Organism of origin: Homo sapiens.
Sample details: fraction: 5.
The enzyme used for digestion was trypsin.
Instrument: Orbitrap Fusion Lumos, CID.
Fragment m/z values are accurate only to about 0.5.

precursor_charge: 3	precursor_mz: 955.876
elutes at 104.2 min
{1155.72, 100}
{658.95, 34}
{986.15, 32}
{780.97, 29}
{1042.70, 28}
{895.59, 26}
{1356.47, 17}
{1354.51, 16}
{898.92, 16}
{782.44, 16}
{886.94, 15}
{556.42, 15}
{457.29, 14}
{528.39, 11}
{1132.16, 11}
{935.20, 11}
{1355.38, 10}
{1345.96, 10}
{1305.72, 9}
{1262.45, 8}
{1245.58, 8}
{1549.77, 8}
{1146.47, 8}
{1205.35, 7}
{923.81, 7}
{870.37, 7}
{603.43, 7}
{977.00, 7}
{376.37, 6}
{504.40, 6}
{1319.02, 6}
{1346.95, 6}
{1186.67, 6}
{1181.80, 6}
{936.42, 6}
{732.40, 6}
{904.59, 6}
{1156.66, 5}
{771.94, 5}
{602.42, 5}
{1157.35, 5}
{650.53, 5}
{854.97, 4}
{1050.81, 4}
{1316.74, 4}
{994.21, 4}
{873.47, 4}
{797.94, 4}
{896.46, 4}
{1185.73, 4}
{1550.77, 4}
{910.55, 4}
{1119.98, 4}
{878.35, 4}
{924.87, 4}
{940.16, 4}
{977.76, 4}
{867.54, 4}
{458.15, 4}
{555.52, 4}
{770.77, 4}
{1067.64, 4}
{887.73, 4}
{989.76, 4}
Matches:
* [+229.1629]-INVPELPTPDEDNK[+229.1629]LEVQK[+229.1629], secure, 99%
Chemical formula: C119[13C]12H216N27[15N]3O40
Calculated monoisotopic mass: 2864.6104 Da
Protein: Centromere/kinetochore protein zw10 homolog (ZW10, O43264)
Position in protein: 431-449
Protein's organism: Homo sapiens
Neutral mass: 2864.606 Da
Residues whose order the peaks leave open: P4-E5, P7-T8, P9-D10, E11-D12, N13-L15
Peak annotations: 376.37 y1; 504.40 y2; 603.43 y3; 732.40 y4; 1316.74 y7; 658.95 y7^2; 780.97 y9^2; 886.94 y11^2; 986.15 y13^2; 1042.70 y14^2; 1155.72 y16^2; 1205.35 y17^2; 1262.45 y18^2; 457.29 b2; 556.42 b3; 782.44 b5; 895.59 b6; 1305.72 b10; 1549.77 b12; 1067.64 b15^2; 1132.16 b16^2; 1181.80 b17^2; 1245.58 b18^2; 1185.73 y6-NH3; 771.94 y9-H2O^2; 977.00 y13-H2O^2; 528.39 a3; 867.54 a6; 458.15 b2 iso1; 896.46 b6 iso1; 1550.77 b12 iso1